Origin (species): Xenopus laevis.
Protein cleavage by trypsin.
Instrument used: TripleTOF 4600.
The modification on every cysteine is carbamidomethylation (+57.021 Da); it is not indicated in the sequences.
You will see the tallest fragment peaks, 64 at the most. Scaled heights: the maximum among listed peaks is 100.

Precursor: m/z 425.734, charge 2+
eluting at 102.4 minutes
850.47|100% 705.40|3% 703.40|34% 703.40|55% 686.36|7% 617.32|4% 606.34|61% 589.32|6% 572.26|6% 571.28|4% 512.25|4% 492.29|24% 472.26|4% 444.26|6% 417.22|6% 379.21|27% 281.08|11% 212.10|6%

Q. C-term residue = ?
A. It is arginine (R).

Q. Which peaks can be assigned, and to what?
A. 379.21 is y3 +FGR; 492.29 is y4 +L; 606.34 is y5 +N; 703.40 is y6 +P; 472.26 is b4; 417.22 is precursor-NH3^2+; 850.47 is precursor

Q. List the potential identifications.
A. FPNLFGR
Conf.: 99%
Runners-up: none

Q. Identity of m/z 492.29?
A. m/z 492.29 is labelled y4, which refers to the last 4 residues (LFGR), charge 1+.

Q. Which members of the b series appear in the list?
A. b4.

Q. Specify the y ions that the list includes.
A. y3, y4, y5 and y6.

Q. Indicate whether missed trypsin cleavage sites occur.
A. No, none.